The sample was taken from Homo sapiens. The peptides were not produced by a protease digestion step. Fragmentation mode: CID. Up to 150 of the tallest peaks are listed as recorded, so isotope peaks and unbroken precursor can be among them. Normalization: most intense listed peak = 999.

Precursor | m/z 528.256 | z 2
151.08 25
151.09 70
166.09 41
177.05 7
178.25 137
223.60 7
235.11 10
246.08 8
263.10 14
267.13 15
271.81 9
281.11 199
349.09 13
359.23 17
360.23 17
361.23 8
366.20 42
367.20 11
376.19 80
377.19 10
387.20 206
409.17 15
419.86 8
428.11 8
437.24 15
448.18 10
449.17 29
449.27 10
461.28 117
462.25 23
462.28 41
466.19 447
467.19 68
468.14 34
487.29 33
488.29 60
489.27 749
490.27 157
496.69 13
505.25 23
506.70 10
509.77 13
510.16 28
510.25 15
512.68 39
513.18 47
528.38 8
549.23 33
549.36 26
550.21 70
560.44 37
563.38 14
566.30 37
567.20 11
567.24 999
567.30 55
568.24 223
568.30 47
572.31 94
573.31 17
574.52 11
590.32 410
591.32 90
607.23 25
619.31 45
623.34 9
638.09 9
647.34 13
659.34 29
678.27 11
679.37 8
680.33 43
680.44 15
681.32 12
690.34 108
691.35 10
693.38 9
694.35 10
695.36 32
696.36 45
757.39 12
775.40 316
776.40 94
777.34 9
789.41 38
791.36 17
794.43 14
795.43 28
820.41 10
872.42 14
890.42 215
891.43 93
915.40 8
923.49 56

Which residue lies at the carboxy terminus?
Phenylalanine [F].

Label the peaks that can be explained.
- 567.24: y5
- 489.27: b4
- 466.19: y4
- 590.32: b5
- 775.40: b7
- 568.24: y5 13C
- 890.42: b8
- 281.11: y2
- 490.27: b4 13C
- 461.28: a4
- 572.31: b5-H2O
- 776.40: b7 13C
- 891.43: b8 13C
- 591.32: b5 13C
- 376.19: b3
- 550.21: y5-NH3
- 467.19: y4 13C
- 680.33: y6
- 462.28: a4 13C
- 166.09: y1
- 549.23: y5-H2O
- 449.17: y4-NH3
- 573.31: b5-H2O 13C
- 409.17: y3
- 872.42: b8-H2O
- 263.10: y2-H2O
- 647.34: b6
- 681.32: y6 13C
- 757.39: b7-H2O
- 448.18: y4-H2O
- 377.19: b3 13C
- 777.34: y7-H2O

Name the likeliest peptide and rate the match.
LFDITGQDF
Certainty: secure
Also possible: -
Further peaks fit a co-eluting peptide: VYVGFQVQL (2+, m/z 526.79): y3 359.23, y4 487.29, b5 566.30, b6 694.35